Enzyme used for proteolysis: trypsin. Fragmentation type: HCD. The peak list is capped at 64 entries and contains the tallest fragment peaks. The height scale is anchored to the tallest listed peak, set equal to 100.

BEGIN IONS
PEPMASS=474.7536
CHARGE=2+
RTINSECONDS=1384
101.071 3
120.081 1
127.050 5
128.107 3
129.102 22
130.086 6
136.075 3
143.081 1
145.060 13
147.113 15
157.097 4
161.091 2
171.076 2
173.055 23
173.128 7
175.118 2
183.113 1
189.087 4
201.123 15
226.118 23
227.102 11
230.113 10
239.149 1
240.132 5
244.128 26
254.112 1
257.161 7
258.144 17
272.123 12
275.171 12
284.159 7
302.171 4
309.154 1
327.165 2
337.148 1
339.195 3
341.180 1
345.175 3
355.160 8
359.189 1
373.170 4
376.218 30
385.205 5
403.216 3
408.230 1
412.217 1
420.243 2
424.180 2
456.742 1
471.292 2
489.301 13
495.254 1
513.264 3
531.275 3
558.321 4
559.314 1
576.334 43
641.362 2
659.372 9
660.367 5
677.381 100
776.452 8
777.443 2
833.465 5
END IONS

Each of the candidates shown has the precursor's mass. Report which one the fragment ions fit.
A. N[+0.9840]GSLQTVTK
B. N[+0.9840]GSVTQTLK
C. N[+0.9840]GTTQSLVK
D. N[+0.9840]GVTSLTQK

D, that is, N[+0.9840]GVTSLTQK.

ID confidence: 0.99
Assigned peaks: 101.071 = imm(Q); 129.102 = y1-H2O+; 130.086 = y1-NH3+; 145.060 = a2+; 147.113 = y1+; 157.097 = GV internal; 161.091 = TS-CO internal; 171.076 = TS-H2O internal; 173.055 = b2+; 173.128 = VT-CO internal; 183.113 = VT-H2O internal; 189.087 = TS internal; 201.123 = VT internal; 230.113 = TQ internal; 244.128 = a3+; 254.112 = b3-H2O+; 257.161 = y2-H2O+; 258.144 = y2-NH3+; 272.123 = b3+; 275.171 = y2+; 284.159 = TSL-H2O internal; 302.171 = TSL internal; 339.195 = y6++; 345.175 = a4+; 355.160 = b4-H2O+; 359.189 = y3-NH3+; 373.170 = b4+; 376.218 = y3+; 403.216 = TSLT internal; 408.230 = y8-H2O++; 471.292 = y4-H2O+; 489.301 = y4+; 558.321 = y5-H2O+; 576.334 = y5+; 659.372 = y6-H2O+; 677.381 = y6+; 776.452 = y7+; 833.465 = y8+